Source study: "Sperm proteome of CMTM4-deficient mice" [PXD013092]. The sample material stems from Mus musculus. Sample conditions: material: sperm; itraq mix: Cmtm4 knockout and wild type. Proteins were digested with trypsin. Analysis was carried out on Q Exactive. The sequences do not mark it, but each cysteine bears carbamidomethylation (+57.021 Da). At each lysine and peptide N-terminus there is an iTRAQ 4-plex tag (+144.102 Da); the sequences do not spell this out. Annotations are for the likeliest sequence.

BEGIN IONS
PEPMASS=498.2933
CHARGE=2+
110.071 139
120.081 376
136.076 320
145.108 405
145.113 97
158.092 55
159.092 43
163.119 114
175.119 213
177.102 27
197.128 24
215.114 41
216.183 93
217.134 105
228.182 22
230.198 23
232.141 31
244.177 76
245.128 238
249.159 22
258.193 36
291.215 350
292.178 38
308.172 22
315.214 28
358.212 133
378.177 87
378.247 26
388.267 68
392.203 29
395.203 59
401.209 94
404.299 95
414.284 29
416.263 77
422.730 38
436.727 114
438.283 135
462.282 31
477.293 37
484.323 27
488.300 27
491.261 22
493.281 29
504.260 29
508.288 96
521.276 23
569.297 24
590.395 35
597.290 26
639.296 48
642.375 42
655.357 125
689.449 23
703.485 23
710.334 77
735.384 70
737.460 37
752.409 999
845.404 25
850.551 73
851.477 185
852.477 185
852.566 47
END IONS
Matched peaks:
120.081  immonium F
136.076  immonium Y
145.108  intact tag
158.092  y1-NH3
175.119  y1
215.114  y2-NH3
216.183  a1
217.134  internal PF-CO
232.141  y2
244.177  b1
245.128  internal PF
358.212  internal PFI
378.177  y3-NH3
395.203  y3
488.300  b3
491.261  y4-NH3
508.288  y4
521.276  internal PFIY
655.357  y5
735.384  y6-NH3
752.409  y6
Possible peptides: {"VPFIYGR": 0.99}
Molecular formula: C46[13C]3H74N11[15N]O10; Monoisotopic mass: 994.5722 Da; Precursor mass error: -0.1 ppm; Cleavages seen: 6 of 6; Taxon: Mus musculus; Observed mass: 994.572 Da